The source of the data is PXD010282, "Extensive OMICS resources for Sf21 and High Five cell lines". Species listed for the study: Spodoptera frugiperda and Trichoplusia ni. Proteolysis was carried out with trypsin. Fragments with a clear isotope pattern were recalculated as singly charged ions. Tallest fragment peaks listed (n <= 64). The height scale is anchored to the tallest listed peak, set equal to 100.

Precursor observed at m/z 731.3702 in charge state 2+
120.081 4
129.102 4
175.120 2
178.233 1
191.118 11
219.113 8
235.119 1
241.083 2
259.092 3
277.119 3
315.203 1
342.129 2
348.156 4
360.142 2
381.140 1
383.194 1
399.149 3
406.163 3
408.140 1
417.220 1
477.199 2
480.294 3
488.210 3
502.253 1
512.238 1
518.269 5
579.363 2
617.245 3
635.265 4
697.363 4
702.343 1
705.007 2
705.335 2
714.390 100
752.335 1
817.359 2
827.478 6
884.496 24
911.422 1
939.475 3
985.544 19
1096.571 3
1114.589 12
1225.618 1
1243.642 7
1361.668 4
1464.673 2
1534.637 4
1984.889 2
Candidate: AFEETGIPVTNQR - 99%
Formula: C63H100N18O22; Monoisotopic mass: 1460.7260 Da; Mass error: -0.1 ppm; Backbone bonds with an ion: 9 of 12; Protein match: Chromatin complexes subunit BAP18-like (LOC113499143, A0A7E5W4W6); Residues: 83-95; Taxon: Trichoplusia ni
Explained peaks:
120.081 → F immonium
175.120 → y1
191.118 → a2
219.113 → b2
241.083 → int. EE-H2O
259.092 → int. EE
277.119 → int. FE
342.129 → int. EET-H2O
348.156 → b3
360.142 → int. EET
406.163 → int. FEE
417.220 → y3
477.199 → b4
518.269 → y4
635.265 → b6
697.363 → y6-NH3
714.390 → y6
827.478 → y7
884.496 → y8
985.544 → y9
1096.571 → y10-H2O
1114.589 → y10
1225.618 → y11-H2O